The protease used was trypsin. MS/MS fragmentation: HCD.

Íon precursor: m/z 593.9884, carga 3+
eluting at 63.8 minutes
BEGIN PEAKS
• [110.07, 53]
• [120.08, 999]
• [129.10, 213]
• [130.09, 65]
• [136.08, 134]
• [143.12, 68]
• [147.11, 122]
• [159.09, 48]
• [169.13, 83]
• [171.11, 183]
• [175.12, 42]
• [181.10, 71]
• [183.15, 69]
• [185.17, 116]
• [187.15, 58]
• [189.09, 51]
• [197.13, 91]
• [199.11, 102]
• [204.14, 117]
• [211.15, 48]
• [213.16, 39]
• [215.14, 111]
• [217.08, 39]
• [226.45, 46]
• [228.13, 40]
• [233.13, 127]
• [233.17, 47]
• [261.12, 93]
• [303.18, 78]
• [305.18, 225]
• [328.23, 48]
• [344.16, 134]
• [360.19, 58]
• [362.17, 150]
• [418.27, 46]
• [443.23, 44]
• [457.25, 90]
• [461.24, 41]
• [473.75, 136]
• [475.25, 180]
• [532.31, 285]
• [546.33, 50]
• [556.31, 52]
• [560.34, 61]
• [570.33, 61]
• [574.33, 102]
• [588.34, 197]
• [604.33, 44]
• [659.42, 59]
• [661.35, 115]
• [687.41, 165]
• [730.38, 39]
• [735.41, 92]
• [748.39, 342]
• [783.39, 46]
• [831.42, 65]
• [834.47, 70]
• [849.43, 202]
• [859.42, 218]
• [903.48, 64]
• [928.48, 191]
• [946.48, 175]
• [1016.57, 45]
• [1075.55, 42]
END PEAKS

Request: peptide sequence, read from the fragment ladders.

From precursor m/z 593.9884 and charge 3+, the neutral mass comes to 1778.943 Da.

y series, C-terminal end first, starting from the mass of water plus a proton (19.018):
y1 147.11: +128.09 = K
y2 204.14: +57.03 = G
y3 305.18: +101.04 = T
y4 418.27: +113.09 = L/I
y? 532.31: +114.04 = a mass that would fit N, or G + G
y? 661.35: +129.04 = E
y? 748.39: +87.04 = S
y? 849.43: +101.04 = T
y? 946.48: +97.05 = P
Last y ion to whole peptide (MH+): 833.47 = a gap that this step does not resolve

b ladder, starting at 1.007 for a proton, read from the N-terminus:
b2 197.13: +196.12 = a gap that fits P + V (order open)
b3 360.19: +163.06 = Y
b4 461.24: +101.05 = T
b5 574.33: +113.09 = L/I
b6 687.41: +113.08 = L/I
b7 834.47: +147.06 = F

That gives <gap 196.12>YTLLFPTSE<gap 114.04>LTGK; these steps do not settle the rest. Mass does not tell L from I, so L stands for either.

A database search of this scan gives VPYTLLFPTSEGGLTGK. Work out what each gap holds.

196.12 = VP (calculated 196.121)
114.04 = GG (calculated 114.043)
The peptide's calculated mass is 1778.945 Da.

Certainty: 0.99
Peak assignments: imm(F) (120.08) | y(1)-H2O (129.10) | y(1)-NH3 (130.09) | imm(Y) (136.08) | int. GL-CO (143.12) | y(1) (147.11) | a(2) (169.13) | int. GL (171.11) | int. PT-H2O (181.10) | int. TL-CO (187.15) | int. TS (189.09) | b(2) (197.13) | int. PT (199.11) | y(2) (204.14) | int. TL (215.14) | int. SE (217.08) | int. GGL (228.13) | int. PY-CO (233.13) | int. PY (261.12) | y(3) (305.18) | int. TLL (328.23) | int. PYT-H2O (344.16) | b(3) (360.19) | int. PYT (362.17) | y(4) (418.27) | b(4)-H2O (443.23) | b(4) (461.24) | y(10) 2+ (473.75) | int. PYTL (475.25) | y(6) (532.31) | a(5) (546.33) | b(5)-H2O (556.31) | b(5) (574.33) | int. PYTLL (588.34) | a(6) (659.42) | y(7) (661.35) | b(6) (687.41) | y(8)-H2O (730.38) | int. PYTLLF (735.41) | y(8) (748.39) | y(9)-H2O (831.42) | b(7) (834.47) | y(9) (849.43) | y(10)-H2O (928.48) | y(10) (946.48) | y(11)-H2O (1075.55)